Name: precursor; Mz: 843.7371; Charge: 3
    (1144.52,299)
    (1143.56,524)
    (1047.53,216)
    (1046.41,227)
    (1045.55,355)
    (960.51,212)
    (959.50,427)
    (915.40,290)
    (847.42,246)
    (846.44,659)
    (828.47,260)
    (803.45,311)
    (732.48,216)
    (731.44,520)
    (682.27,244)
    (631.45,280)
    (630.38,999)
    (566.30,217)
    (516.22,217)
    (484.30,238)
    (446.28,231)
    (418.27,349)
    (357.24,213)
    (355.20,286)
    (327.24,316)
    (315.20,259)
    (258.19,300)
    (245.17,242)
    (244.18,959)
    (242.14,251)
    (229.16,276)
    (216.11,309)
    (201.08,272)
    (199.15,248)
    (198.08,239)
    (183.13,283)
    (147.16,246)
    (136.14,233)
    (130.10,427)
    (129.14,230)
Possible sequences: none found
Neutral mass: 2528.189 Da

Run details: The sample under study is from Mus musculus. The experiment used Orbitrap Fusion Lumos as its mass spectrometer. Fragment tolerance: 0.5 m/z.